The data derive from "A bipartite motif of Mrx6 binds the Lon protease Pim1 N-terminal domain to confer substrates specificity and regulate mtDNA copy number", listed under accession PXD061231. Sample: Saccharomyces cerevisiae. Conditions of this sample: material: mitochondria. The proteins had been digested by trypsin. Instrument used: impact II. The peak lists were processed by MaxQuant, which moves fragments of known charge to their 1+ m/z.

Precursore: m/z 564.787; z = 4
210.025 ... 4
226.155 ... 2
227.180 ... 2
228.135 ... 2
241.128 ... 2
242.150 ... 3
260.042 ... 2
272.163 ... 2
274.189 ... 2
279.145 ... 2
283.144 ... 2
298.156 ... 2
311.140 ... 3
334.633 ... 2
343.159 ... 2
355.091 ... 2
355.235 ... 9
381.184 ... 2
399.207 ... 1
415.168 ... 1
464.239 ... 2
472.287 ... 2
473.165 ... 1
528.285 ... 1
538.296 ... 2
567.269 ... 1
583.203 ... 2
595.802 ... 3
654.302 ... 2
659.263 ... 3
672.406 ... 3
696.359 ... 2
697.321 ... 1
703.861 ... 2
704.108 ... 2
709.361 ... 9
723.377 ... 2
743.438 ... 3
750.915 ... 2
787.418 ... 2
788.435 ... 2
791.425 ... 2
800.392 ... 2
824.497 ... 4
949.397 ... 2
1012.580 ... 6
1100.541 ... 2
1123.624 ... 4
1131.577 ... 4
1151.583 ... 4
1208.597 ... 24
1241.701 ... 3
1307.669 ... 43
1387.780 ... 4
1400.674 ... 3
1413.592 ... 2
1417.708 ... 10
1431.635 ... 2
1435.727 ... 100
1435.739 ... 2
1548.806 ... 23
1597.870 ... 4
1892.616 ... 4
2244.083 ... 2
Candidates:
1. SVNDQDPNFVQPKPTNSLQK - 0.60
Precursor neutral mass: 2255.119 Da
Fragment matches: y9 1012.580, y14 1597.870, b6 659.263, b3-H2O 283.144, y13++ 750.915